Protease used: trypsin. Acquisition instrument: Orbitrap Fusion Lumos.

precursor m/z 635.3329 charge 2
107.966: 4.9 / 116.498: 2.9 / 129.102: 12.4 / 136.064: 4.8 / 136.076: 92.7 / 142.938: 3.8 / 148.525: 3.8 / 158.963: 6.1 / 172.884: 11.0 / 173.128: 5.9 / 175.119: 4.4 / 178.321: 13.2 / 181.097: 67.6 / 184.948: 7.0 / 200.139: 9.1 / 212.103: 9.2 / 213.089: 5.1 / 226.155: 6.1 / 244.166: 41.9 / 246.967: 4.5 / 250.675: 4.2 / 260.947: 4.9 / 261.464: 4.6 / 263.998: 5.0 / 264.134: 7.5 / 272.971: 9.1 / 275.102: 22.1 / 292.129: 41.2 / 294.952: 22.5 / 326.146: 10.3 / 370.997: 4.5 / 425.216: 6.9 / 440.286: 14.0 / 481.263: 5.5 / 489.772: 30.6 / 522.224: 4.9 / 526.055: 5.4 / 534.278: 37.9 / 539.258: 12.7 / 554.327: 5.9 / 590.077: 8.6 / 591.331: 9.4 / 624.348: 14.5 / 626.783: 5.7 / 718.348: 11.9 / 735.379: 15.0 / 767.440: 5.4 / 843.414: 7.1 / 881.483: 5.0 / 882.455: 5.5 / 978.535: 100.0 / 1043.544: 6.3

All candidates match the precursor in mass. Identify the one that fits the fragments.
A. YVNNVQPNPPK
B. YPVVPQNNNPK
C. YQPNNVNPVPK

Answer: C
b and y ion matches: 2 for A, 1 for B and 8 for C.

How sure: near certain
Fragment annotation: [(129.10, "y1-H2O"), (136.08, "imm. Y"), (212.10, "PN internal"), (226.16, "y2-H2O"), (244.17, "y2"), (264.13, "a2"), (275.10, "b2-NH3"), (292.13, "b2"), (326.15, "PNN internal"), (425.22, "PNNV internal"), (440.29, "y4"), (481.26, "y9-NH3++"), (489.77, "y9++"), (539.26, "PNNVN internal"), (554.33, "y5"), (767.44, "y7"), (881.48, "y8"), (978.54, "y9")]